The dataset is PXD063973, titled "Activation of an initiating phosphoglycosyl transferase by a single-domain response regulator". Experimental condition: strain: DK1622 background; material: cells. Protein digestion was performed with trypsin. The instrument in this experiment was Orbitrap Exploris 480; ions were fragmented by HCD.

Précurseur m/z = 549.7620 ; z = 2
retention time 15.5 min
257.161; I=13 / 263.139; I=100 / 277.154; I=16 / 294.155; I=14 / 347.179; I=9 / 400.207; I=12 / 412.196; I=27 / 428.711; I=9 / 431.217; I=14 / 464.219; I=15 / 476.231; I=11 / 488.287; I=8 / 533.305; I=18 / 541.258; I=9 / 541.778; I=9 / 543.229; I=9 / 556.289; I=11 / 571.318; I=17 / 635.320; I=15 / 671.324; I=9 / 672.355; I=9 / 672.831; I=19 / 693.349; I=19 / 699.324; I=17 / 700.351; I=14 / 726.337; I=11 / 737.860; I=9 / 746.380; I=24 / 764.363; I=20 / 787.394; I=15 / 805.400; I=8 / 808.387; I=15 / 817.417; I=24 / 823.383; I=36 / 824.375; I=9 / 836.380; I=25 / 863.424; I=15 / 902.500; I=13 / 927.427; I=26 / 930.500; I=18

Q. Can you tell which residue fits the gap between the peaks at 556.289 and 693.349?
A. It works out to 137.060, which fits histidine (H) (residue mass 137.059).

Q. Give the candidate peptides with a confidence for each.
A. GNAYHGVHPF
Assignment confidence: firm, 99%

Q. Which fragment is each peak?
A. 263.139 -> y2+, 556.289 -> y5+, 693.349 -> y6+, 347.179 -> y6++, 428.711 -> y7++, 464.219 -> y8++, 543.229 -> b5+, 699.324 -> b7+, 836.380 -> b8+, 671.324 -> a7+, 808.387 -> a8+, 294.155 -> internal HGV, 431.217 -> internal HGVH

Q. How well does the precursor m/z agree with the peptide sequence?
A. m/z calculated: 549.7594. Resulting error: +4.7 ppm.

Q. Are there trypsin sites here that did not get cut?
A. None present.

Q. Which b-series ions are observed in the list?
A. b5, b7 and b8.